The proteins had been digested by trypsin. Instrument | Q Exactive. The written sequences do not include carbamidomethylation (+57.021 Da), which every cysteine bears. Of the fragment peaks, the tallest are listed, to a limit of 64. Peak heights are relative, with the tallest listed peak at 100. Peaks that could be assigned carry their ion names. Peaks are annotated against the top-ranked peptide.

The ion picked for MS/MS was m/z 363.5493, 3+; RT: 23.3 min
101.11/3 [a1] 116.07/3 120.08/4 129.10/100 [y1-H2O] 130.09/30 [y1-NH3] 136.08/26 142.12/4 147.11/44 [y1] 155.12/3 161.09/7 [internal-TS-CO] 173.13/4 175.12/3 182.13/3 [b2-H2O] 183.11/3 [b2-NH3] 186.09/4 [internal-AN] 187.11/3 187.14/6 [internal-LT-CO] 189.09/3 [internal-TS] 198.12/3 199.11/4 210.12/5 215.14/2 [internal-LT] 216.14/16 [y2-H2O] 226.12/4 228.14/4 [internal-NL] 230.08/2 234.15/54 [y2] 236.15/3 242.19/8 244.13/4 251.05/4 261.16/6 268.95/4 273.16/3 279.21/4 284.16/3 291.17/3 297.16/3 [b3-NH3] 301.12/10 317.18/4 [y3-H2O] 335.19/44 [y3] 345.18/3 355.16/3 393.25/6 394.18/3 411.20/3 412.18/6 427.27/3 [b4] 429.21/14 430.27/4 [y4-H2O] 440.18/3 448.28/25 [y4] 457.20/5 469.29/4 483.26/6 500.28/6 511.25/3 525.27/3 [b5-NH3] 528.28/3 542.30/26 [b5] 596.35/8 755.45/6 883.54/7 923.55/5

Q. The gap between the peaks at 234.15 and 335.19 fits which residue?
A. Delta = 101.04; match: threonine (T) (residue mass 101.05).

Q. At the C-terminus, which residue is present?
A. Lysine [K].

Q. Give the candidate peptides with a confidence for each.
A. KANLDVLTSK
Match confidence: fairly confident

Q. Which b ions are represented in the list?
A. b4 and b5.

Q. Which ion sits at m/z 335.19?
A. m/z 335.19, ion y3, the last 3 residues (TSK), charge 1+.

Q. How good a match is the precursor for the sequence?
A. With a calculated m/z of 363.5485, the error comes to +2.2 ppm.

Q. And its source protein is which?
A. peptidylprolyl isomerase (FUT82_09410, A0AAE6ITX9, Treponema phagedenis), residues 376 to 385; it is shared, with other genes numbering 1.